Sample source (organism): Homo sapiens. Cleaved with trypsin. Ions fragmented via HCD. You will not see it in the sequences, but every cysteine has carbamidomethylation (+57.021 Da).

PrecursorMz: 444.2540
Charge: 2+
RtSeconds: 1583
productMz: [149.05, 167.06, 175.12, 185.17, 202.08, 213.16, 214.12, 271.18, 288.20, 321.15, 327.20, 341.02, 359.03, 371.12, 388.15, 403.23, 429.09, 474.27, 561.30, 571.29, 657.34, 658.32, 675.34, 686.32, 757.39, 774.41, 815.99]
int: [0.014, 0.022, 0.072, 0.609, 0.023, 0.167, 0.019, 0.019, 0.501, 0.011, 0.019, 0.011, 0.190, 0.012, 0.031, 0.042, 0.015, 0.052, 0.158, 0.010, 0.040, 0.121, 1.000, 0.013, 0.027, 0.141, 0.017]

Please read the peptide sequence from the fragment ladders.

From precursor m/z 444.2540 and charge 2+, the neutral mass comes to 886.493 Da.

y ladder from the C-terminus, baseline water + proton = 19.018:
y1 175.12: +156.10 = R
y2 288.20: +113.08 = L/I
y3 403.23: +115.03 = a gap consistent with D
y4 474.27: +71.04 = A
y5 561.30: +87.03 = S
y6 675.34: +114.04 = N
y7 774.41: +99.07 = V
From the final y ion to the whole peptide (MH+): 113.09 = L/I

The b series is read from the N-terminus and starts from a proton (1.007):
b2 213.16: +212.15 = a gap that fits L/I + V (order open)
b3 327.20: +114.04 = N

Together the steps give LVNSA<gap 115.03>LR, with each open stretch written as its mass. Each L may be isoleucine.

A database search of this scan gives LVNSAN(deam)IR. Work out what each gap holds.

115.03: N(deam), 115.027 by calculation
The peptide's calculated mass is 886.487 Da.

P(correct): 0.99
Matched peaks:
- y6, 675.34
- a2, 185.17
- y2, 288.20
- b2, 213.16
- y5, 561.30
- y7, 774.41
- y6-NH3, 658.32
- y1, 175.12
- y4, 474.27
- y3, 403.23
- y6-H2O, 657.34
- internal NSAN(deam), 388.15
- y7-NH3, 757.39
- internal NS, 202.08
- b3, 327.20
- internal VN, 214.12
- y2-NH3, 271.18